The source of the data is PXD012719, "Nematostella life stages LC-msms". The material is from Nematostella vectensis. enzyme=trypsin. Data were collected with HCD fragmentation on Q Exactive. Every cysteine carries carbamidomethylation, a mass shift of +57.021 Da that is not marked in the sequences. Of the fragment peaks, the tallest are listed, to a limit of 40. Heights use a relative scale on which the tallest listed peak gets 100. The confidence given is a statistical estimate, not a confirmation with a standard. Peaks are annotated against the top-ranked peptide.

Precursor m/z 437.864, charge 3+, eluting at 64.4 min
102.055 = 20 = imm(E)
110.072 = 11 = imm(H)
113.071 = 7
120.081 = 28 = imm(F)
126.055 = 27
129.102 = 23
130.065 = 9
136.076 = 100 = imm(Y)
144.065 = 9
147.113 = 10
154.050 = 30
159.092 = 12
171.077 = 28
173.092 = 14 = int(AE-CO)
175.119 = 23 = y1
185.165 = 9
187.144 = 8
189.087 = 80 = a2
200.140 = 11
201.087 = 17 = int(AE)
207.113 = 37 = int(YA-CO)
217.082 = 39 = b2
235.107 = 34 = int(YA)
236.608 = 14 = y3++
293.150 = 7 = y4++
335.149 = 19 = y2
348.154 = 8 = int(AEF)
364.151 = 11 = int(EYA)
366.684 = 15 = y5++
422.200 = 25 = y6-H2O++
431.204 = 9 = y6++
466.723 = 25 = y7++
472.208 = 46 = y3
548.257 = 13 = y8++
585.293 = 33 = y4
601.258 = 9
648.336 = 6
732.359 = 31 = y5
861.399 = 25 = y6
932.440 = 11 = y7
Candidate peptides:
1. SEYAEFLHCR | high, 99%
Mods: only the fixed ones; Cleavages seen: 8 of 9; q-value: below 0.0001; Species: Nematostella vectensis; Neutral mass: 1310.570 Da; Stretches of unproven order: S1-E2